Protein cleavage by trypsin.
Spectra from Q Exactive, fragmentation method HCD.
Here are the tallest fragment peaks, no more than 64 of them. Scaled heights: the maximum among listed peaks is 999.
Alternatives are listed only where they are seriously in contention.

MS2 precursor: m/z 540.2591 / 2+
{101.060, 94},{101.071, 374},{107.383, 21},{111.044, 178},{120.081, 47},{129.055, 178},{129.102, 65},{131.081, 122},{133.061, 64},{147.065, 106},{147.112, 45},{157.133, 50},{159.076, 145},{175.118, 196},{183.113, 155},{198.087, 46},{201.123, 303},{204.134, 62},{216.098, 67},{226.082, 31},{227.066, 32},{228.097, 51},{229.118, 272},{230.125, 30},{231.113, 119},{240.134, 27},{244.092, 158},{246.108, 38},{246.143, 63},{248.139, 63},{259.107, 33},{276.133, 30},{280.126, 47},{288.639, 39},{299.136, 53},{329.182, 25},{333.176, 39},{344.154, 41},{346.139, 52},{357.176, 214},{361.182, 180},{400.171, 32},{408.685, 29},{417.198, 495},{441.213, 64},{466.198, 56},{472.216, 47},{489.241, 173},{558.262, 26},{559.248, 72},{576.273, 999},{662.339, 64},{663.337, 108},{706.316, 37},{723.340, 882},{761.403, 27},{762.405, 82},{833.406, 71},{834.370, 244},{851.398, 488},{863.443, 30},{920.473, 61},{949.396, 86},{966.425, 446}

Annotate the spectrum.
{"y4": 576.273, "y5": 723.340, "y6-H2O 2+": 417.198, "y6": 851.398, "y7": 966.425, "Q immonium": 101.071, "a2": 201.123, "b2": 229.118, "y6-NH3": 834.370, "b3": 357.176, "y1": 175.118, "y2": 361.182, "y3": 489.241, "internal DQ": 244.092, "y7-NH3": 949.396, "y4-NH3": 559.248, "internal SQ": 216.098, "internal QF-CO": 248.139, "F immonium": 120.081, "y3-NH3": 472.216, "y4-NH3 2+": 280.126, "internal SQ-H2O": 198.087, "y2-NH3": 344.154, "y4 2+": 288.639, "y5-NH3": 706.316, "internal QF": 276.133, "y4-H2O": 558.262, "a3": 329.182}

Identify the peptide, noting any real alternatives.
LDQFSQE(cam)R - 0.90

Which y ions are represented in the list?
y1, y2, y3, y4, y5, y6 and y7.

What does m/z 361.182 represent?
The ion at m/z 361.182 is y2, corresponding to the last 2 residues (ER), charge 1+.

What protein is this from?
Probable malate dehydrogenase 2, mitochondrial (mdhB, Q54D04, Dictyostelium discoideum), residues 321 to 328.